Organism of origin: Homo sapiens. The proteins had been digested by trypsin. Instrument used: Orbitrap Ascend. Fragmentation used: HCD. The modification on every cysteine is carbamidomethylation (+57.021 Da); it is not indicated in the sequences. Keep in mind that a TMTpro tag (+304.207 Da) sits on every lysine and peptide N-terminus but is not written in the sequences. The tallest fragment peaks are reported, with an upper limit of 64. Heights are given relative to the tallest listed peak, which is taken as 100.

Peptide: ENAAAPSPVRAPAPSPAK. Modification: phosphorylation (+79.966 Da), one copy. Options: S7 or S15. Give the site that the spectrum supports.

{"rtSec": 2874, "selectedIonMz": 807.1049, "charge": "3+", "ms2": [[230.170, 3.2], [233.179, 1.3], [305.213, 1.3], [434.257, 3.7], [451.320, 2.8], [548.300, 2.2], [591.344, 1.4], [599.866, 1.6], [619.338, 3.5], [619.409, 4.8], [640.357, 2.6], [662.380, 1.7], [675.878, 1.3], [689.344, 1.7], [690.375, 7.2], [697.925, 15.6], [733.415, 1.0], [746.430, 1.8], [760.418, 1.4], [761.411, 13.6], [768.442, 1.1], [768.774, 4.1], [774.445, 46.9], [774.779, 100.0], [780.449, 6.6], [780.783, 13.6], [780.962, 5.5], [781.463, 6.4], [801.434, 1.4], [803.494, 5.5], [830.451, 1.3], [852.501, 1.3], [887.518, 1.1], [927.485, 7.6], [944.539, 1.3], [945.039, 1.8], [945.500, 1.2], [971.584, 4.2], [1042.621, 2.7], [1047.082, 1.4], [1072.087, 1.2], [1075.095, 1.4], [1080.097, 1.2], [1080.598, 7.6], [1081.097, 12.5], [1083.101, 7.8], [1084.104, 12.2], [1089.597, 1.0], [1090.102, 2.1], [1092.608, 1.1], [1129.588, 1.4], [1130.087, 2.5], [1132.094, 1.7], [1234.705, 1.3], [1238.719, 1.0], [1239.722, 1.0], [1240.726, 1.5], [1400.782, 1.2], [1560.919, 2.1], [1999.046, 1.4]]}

The site is S7: ENAAAPS(+79.97)PVRAPAPSPAK. Take y11²⁺ at 697.925, y5 at 803.494 and y7 at 971.584: this evidence fits S7 and not S15.

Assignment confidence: 99%
Matched peaks: 305.213 intact tag; 434.257 b1; 451.320 y1; 548.300 b2; 591.344 a3; 599.866 y9²⁺; 619.338 b3; 619.409 y3; 640.357 b10-H3PO4²⁺; 662.380 a4; 675.878 b11-H3PO4²⁺; 689.344 b10²⁺; 690.375 b4; 697.925 y11²⁺; 733.415 a5; 761.411 b5; 774.445 precursor-H3PO4³⁺; 774.779 precursor-H3PO4³⁺ 13C; 780.962 y13-H3PO4²⁺; 781.463 y13-H3PO4²⁺ 13C; 801.434 precursor-NH3³⁺; 803.494 y5; 887.518 y16-H3PO4²⁺; 927.485 b7-H3PO4; 944.539 y17-H3PO4²⁺; 945.039 y17-H3PO4²⁺ 13C; 971.584 y7; 1042.621 y8; 1560.919 y13-H3PO4